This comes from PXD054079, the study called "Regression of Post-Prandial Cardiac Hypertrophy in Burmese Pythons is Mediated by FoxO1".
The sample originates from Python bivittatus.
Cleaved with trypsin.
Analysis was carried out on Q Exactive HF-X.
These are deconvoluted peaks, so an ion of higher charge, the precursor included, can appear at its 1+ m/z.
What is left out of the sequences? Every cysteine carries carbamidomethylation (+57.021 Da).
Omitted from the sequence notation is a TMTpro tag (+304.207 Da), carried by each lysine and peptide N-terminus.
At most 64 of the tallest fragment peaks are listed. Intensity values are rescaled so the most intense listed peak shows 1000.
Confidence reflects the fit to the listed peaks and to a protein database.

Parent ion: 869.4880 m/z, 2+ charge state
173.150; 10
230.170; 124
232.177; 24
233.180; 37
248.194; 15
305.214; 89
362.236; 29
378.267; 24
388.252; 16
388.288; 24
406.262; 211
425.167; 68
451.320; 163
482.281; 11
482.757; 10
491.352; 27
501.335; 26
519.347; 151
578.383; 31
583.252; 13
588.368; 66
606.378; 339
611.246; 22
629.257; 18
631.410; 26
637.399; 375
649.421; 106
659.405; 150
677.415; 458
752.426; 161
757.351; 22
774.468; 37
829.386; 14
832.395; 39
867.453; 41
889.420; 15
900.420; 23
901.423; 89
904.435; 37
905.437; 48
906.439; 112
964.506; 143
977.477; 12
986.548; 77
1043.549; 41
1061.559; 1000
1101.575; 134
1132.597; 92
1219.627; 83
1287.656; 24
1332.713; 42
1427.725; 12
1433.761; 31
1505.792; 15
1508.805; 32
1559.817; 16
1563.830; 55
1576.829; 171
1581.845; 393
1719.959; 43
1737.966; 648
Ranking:
1. TLSAPPDDWK (99%)
Modified residues: only the fixed ones | Chemical formula: C67[13C]14H126N14[15N]4O23 | Backbone bonds with an ion: 9 of 9 | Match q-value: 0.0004 | Species: Python bivittatus | Order not shown by the fragments: none
Fragment matches: 305.21 intact tag, 378.27 a1, 406.26 b1, 425.17 internal-PPDD, 451.32 y1, 482.76 y5(2+), 491.35 a2, 501.34 b2-H2O, 519.35 b2, 578.38 a3, 588.37 b3-H2O, 606.38 b3, 611.25 internal-PPDDW, 637.40 y2, 649.42 a4, 659.41 b4-H2O, 677.42 b4, 752.43 y3, 774.47 b5, 867.45 y4, 964.51 y5, 986.55 b7, 1043.55 y6-H2O, 1061.56 y6, 1101.58 b8, 1132.60 y7, 1219.63 y8, 1287.66 b9, 1332.71 y9, 1737.97 prec